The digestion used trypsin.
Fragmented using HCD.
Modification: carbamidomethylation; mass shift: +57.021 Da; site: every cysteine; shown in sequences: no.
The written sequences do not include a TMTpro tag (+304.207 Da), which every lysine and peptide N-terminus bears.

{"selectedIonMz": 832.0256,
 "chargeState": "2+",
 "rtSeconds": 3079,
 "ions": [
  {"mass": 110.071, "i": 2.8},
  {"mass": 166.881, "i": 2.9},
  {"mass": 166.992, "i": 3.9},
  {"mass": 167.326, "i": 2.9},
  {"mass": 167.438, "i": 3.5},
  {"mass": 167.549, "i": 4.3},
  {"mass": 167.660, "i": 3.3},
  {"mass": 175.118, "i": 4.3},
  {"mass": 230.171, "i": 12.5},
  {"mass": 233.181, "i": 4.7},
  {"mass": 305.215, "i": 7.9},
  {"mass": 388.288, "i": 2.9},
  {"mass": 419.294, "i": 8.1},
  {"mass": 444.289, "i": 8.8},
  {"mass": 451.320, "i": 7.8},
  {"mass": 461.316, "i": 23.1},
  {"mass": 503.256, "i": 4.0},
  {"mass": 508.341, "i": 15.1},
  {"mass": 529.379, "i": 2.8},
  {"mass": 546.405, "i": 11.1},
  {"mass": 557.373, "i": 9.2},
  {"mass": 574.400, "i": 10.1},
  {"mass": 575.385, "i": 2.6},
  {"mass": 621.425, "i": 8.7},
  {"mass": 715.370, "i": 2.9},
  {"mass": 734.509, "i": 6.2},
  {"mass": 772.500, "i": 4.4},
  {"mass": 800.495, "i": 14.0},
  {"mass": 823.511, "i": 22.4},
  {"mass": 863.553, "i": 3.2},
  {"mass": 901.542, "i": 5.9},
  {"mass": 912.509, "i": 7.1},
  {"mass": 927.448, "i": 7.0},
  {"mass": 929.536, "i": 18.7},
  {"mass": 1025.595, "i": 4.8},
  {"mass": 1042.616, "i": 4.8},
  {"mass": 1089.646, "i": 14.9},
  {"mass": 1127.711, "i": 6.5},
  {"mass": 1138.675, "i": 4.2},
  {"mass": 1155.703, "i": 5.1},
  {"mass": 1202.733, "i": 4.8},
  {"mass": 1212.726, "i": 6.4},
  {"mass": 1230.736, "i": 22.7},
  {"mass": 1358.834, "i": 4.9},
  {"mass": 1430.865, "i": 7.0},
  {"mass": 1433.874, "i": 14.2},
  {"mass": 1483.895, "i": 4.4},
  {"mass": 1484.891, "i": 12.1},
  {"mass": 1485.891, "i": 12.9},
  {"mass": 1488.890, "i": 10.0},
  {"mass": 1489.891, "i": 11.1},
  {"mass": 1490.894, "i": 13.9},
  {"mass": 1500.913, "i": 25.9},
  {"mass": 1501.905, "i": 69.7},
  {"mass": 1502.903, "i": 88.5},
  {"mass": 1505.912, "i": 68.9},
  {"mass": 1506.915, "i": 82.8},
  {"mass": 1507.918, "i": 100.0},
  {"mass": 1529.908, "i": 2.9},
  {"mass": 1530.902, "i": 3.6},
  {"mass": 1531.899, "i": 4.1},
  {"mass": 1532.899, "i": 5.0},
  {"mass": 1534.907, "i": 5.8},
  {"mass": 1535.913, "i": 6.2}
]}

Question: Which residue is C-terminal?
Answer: K = lysine.

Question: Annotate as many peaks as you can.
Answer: 305.215 intact tag; 451.320 y1; 461.316 b1; 508.341 y2; 546.405 a2; 557.373 b2-NH3; 574.400 b2; 621.425 y3; 734.509 y4; 772.500 a4; 800.495 b4; 823.511 p-NH3++; 863.553 y5; 901.542 a5; 912.509 b5-NH3; 929.536 b5; 1025.595 b6-NH3; 1042.616 b6; 1089.646 y7; 1127.711 a7; 1138.675 b7-NH3; 1155.703 b7; 1202.733 y8; 1212.726 b8

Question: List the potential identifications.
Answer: RIPEEILGK
Estimated confidence: 99%

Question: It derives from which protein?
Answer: Dual specificity mitogen-activated protein kinase kinase 2 (MAP2K2, P36507), residues 164 to 172.